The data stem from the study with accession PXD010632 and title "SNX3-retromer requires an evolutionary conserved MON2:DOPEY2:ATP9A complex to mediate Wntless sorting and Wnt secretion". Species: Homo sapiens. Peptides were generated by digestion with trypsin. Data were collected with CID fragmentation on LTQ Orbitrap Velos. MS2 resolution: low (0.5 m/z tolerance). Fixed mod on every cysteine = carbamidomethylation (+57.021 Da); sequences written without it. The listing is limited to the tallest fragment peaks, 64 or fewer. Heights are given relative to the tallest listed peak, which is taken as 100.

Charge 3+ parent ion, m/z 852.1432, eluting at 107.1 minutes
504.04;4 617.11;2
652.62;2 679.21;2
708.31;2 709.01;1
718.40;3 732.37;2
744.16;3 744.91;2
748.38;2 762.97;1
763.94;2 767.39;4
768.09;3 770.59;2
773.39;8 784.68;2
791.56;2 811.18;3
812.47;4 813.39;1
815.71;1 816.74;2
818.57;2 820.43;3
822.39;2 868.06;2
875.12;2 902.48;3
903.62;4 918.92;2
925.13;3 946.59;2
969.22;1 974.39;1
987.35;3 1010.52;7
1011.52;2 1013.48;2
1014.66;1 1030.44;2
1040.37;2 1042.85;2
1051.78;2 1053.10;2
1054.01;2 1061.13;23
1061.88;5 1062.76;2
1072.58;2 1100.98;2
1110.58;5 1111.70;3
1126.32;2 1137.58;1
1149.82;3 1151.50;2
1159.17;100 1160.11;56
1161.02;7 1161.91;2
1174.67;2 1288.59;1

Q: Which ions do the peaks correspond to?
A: 1159.17 y21^2 | 1061.13 y19^2 | 773.39 y21^3 | 1010.52 y18^2 | 1110.58 y20^2 | 718.40 y6 | 902.48 y8 | 925.13 y16^2 | 1030.44 y9

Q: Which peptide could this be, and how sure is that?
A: TK[Label:13C(6)15N(2)]PVTGNLR[Label:13C(6)15N(4)]PEEALQALTIYEGK[Label:13C(6)15N(2)]
Confidence: 99%
Alternative assignments: none